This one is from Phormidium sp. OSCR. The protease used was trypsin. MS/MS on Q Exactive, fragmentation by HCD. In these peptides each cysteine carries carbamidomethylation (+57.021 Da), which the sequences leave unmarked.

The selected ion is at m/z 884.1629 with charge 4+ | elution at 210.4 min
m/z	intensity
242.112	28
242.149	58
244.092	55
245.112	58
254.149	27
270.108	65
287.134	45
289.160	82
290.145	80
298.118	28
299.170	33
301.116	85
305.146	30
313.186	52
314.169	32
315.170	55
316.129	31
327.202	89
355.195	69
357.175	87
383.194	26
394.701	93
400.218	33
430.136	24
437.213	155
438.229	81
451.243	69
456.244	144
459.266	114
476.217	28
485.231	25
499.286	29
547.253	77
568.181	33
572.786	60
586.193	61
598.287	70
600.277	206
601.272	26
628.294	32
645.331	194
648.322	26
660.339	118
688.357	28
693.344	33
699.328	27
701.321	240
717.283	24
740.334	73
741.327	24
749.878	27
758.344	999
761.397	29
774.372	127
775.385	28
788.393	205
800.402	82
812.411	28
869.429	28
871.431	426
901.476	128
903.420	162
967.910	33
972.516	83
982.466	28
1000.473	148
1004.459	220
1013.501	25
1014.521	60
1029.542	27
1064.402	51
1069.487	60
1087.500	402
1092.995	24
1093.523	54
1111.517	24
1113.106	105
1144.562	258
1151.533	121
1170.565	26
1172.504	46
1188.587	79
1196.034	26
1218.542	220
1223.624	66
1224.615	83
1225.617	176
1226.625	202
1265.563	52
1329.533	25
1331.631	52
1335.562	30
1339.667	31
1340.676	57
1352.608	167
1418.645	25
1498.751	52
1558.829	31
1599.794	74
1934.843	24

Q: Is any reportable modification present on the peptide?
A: Yes (oxidation on M1).

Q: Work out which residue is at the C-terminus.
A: Arginine, R.

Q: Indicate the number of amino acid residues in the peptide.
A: Number of residues: 33.

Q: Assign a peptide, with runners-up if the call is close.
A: M(+15.99)KEAALQIAGDPSGITPGDCSSLMSEIGTYFDR (almost certain, 99%)

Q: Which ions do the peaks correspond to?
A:
242.112 int PSG
242.149 int LQ
244.092 int AGD
270.108 int GDP
290.145 y2
313.186 int ALQ
355.195 int PSGI
357.175 int IAGD
394.701 b7^2+
400.218 int KEAA
430.136 int PGDC
437.213 y3
451.243 b8^2+
456.244 int PSGIT
476.217 b4
547.253 b5
572.786 b11^2+
600.277 y4
660.339 b6
693.344 b14^2+
701.321 y5
740.334 y6-H2O
741.327 y6-NH3
749.878 b15^2+
758.344 y6
788.393 b7
800.402 b16^2+
871.431 y7
901.476 b8
967.910 y17^2+
972.516 b9
982.466 y8-H2O
1000.473 y8
1029.542 b10
1069.487 y9-H2O
1087.500 y9
1092.995 b22-H2O^2+
1144.562 b11
1218.542 y10
1331.631 y11
1418.645 y12
1498.751 b15
1599.794 b16
1934.843 y17